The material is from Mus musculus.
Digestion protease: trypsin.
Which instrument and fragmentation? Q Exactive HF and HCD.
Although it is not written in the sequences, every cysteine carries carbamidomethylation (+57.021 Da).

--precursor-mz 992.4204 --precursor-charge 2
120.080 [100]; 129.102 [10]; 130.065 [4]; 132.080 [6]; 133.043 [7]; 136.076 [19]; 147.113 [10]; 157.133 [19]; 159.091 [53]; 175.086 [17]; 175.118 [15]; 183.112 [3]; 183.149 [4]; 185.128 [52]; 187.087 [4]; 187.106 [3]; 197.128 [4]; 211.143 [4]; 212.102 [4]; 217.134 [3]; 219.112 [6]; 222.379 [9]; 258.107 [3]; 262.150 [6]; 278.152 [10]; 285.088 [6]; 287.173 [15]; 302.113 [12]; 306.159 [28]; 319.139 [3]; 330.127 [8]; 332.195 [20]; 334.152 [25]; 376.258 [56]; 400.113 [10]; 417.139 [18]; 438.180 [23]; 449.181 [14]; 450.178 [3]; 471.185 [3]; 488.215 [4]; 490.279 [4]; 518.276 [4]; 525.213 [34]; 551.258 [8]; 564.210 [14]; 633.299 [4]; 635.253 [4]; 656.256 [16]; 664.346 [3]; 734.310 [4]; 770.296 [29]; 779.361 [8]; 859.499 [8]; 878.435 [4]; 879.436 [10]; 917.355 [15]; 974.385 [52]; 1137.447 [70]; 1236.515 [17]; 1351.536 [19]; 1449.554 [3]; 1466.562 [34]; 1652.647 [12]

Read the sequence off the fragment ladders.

The precursor at m/z 992.4204 with charge 2+ has a neutral mass of 1982.826 Da.

Start at 19.018 (water plus a proton) and follow the y series from the C-terminus:
y1 147.113: +128.095 = K
y2 278.152: +131.039 = M
y3 438.180: +160.028 = C(+57.02)
y4 525.213: +87.033 = S
y5 656.256: +131.043 = M
y6 770.296: +114.040 = N
y7 917.355: +147.059 = F
y8 974.385: +57.030 = G
y9 1137.447: +163.062 = Y
y10 1236.515: +99.068 = V
y11 1351.536: +115.021 = D
y12 1466.562: +115.026 = D
y13 1652.647: +186.085 = W
The gap from the last y ion to the whole peptide (MH+) is 331.19, which corresponds to an unresolved gap

Reading from the N-terminal end, the b series starts at a proton (1.007):
b2 185.128: +184.121 = a gap that may be A + L/I (this step gives no order)
b3 332.195: +147.067 = F
b4 518.276: +186.081 = W
b5 633.299: +115.023 = D

Sequence with mass gaps: {184.121}FWDDVYGFNMSCMK.

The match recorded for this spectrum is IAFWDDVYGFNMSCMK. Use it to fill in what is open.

IA accounts for the 184.121 gap (calc. 184.121).
Whole peptide: calculated 1982.837 Da, measured 1982.826.

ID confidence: confident
Ion assignments: imm F 120.080, y9 1137.447, imm W 159.091, b2 185.128, y8 974.385, y4 525.213, y12 1466.562, y6 770.296, FW-CO internal 306.159, FW internal 334.152, y3 438.180, b3 332.195, y11 1351.536, imm Y 136.076, a2 157.133, WDD internal 417.139, y10 1236.515, y5 656.256, y7 917.355, FWD internal 449.181, FWDD internal 564.210, y13 1652.647, WD internal 302.113, y1-H2O 129.102, y1 147.113, y2 278.152, DDV internal 330.127, imm C(cam) 133.043, AF internal 219.112, b5 633.299, b4 518.276, a4 490.279, GFN internal 319.139, GFNM internal 450.178, y12-NH3 1449.554